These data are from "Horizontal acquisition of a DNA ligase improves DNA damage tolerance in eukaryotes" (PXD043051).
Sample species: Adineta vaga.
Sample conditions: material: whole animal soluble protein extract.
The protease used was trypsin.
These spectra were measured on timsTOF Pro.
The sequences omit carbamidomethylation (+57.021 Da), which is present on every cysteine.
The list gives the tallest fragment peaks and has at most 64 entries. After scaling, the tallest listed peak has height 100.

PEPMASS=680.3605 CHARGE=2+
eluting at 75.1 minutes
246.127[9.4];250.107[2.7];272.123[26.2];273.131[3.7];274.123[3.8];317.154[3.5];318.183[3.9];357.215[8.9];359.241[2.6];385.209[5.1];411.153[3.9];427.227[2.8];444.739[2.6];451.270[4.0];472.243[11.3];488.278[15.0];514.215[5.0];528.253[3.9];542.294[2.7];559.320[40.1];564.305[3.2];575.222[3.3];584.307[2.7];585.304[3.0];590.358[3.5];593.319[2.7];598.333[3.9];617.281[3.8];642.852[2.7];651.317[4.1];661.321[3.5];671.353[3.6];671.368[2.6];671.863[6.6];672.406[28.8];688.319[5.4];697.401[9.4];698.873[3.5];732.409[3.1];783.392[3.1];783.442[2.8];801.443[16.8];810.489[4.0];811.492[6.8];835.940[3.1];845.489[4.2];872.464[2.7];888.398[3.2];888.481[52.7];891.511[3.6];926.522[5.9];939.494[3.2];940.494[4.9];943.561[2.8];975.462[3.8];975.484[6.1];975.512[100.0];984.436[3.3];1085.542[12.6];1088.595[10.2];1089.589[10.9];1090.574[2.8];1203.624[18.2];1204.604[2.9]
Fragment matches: {"b(3)": 272.123, "a(4)": 357.215, "y(3)": 359.241, "b(4)": 385.209, "y(8)^2": 444.739, "b(5)": 472.243, "y(4)": 488.278, "y(5)-NH3": 542.294, "y(5)": 559.320, "y(12)-H2O^2": 642.852, "precursor-H2O^2": 671.353, "y(6)": 672.406, "b(7)": 688.319, "b(8)-H2O": 783.392, "y(7)-H2O": 783.442, "y(7)": 801.443, "y(8)": 888.481, "y(9)": 975.512, "y(10)": 1088.595, "y(10) M+1": 1089.589, "y(11)": 1203.624}
What it could be:
#1 GVDISSELAELAR, probability 99%
PTMs: none | Formula: C57H98N16O22 | Monoisotopic mass: 1358.7042 Da | Matched intensity: 67% | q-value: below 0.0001 | Precursor neutral mass: 1358.706 Da | Residues the ladder does not order: G1-V2, L11-R13